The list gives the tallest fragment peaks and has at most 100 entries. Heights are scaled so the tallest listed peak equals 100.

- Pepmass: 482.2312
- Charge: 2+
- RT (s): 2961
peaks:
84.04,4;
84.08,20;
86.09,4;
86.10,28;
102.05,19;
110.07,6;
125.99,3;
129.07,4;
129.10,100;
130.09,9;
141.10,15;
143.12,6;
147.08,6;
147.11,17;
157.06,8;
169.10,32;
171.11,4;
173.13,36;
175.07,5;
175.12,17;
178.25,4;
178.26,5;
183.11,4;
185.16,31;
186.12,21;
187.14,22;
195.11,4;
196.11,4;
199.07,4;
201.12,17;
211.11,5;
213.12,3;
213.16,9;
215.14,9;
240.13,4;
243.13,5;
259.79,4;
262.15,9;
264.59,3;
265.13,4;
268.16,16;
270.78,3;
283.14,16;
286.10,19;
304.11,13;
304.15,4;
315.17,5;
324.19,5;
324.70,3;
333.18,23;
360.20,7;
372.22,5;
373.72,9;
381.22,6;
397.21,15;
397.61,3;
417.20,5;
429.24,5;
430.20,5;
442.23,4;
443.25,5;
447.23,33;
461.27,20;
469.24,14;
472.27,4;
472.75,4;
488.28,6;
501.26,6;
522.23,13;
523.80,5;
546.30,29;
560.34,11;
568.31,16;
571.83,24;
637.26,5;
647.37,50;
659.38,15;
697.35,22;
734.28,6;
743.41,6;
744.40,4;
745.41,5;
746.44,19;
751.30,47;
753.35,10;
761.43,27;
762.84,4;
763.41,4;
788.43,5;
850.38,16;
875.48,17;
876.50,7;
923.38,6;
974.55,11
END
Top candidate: IVNDMESR - near certain
PTMs: none | Chemical formula: C38H66N12O15S | Calculated monoisotopic mass: 962.4491 Da | Error: -1.3 ppm | Explained intensity: 18% | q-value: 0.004 | Observed mass: 962.448 Da | Stretches of unproven order: M5-E6
Marked peaks: 84.04 (immonium E-H2O) | 86.10 (immonium L/I) | 102.05 (immonium E) | 175.12 (y1) | 185.16 (a2) | 213.16 (b2) | 262.15 (y2) | 442.23 (b4) | 522.23 (y4) | 637.26 (y5) | 734.28 (y6-NH3) | 751.30 (y6) | 850.38 (y7)

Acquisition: Sample conditions: organism: Saccharomyces cerevisiae. Peptides were generated by digestion with trypsin. Fragment ions were generated by HCD.